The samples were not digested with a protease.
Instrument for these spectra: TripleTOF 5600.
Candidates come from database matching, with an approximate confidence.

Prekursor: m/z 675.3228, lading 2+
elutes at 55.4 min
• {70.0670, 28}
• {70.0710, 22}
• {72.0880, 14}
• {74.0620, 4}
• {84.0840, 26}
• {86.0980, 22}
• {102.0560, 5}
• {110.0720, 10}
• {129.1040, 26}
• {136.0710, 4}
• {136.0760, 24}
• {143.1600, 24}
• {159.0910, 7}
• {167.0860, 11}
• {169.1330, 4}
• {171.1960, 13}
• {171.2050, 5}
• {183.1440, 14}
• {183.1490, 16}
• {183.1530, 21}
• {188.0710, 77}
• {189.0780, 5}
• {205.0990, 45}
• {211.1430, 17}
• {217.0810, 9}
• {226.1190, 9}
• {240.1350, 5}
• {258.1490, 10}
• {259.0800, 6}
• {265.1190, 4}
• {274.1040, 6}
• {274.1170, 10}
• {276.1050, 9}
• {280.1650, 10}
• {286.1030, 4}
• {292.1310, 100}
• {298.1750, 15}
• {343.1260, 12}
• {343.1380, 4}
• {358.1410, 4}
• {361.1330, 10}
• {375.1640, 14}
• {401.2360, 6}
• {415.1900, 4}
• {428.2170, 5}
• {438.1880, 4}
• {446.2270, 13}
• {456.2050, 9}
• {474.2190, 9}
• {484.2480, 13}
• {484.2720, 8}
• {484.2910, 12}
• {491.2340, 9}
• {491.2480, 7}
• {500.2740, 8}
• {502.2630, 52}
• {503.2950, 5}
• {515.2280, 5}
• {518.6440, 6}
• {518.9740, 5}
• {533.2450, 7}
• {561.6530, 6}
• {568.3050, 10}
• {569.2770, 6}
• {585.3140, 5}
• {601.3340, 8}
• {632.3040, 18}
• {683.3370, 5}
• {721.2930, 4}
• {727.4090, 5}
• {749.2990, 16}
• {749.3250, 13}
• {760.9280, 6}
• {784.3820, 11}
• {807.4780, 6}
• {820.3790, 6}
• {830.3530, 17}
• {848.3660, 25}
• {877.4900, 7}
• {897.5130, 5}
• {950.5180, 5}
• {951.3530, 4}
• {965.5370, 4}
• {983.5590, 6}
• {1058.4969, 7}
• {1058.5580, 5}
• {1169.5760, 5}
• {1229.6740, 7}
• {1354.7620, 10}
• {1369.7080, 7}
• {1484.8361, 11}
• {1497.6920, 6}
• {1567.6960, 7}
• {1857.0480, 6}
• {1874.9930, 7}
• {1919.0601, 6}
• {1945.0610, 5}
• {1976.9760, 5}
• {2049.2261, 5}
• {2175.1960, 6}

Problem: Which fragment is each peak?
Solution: 70.0670 Imm-P; 86.0980 Imm-L/I; 102.0560 Imm-E; 159.0910 Imm-W; 205.0990 y1; 217.0810 b2; 274.1040 int(ESG); 274.1170 y2-H2O; 280.1650 int(PIS-H2O); 286.1030 b3-H2O; 292.1310 y2; 298.1750 int(PIS); 343.1260 b4-H2O; 361.1330 b4; 446.2270 a5; 456.2050 b5-H2O; 474.2190 b5; 484.2480 y4-H2O; 502.2630 y4; 601.3340 y5; 749.3250 b7; 784.3820 b8-CH4SO; 848.3660 b8

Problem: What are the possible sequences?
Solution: SESGIQM[Oxidation]VPISW, very high

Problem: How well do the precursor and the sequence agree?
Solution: Referenced to the computed m/z of 675.3239, the error is -1.7 ppm.

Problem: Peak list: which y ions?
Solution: y1, y2, y4 and y5.

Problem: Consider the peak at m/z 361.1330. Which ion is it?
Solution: Ion: b4. m/z: 361.1330. Corresponds to the first 4 residues (SESG), charge 1+.

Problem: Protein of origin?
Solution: Exosome complex component CSL4 (EXOSC1, Q9Y3B2), residues 158 to 169.